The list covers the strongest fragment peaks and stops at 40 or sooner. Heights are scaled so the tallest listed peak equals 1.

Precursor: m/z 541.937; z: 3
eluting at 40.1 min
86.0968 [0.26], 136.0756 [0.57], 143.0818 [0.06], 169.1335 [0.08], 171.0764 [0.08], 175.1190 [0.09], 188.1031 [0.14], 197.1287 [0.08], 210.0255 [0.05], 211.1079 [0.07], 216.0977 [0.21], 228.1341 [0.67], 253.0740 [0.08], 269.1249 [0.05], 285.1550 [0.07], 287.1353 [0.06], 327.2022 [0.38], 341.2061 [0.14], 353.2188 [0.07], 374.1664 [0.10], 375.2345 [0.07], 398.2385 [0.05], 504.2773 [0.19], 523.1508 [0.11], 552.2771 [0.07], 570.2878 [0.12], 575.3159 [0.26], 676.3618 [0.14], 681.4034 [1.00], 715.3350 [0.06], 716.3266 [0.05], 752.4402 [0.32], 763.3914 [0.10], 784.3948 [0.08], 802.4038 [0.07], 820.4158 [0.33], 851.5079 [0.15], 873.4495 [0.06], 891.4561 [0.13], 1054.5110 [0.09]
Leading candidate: NTASPVYAGSTAESLR, 99%
Modified residues: none
Bonds covered: 12 of 15
Source protein: Phycobilisome 32.1 kDa linker polypeptide, phycocyanin-associated, rod 2 (cpcC2, P73204)
Location: 197-212
Precursor neutral mass: 1622.789 Da
Peaks accounted for:
* 86.10 = immonium L/I
* 136.08 = immonium Y
* 169.13 = internal-PV-CO
* 175.12 = y1
* 188.10 = a2
* 197.13 = internal-PV
* 216.10 = b2
* 269.12 = b3-H2O
* 287.14 = b3
* 374.17 = b4
* 375.23 = y3
* 504.28 = y4
* 552.28 = b6-H2O
* 570.29 = b6
* 575.32 = y5
* 676.36 = y6
* 715.34 = b7-H2O
* 716.33 = b7-NH3
* 763.39 = y7
* 802.40 = y8-H2O
* 820.42 = y8
* 873.45 = y9-H2O
* 891.46 = y9
* 1054.51 = y10

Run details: This sample is of Synechocystis sp. PCC 6803 substr. GT-S origin. The sample: treatment: BS3 chemical cross-linking. Protein cleavage by trypsin. Acquisition instrument: Q Exactive HF.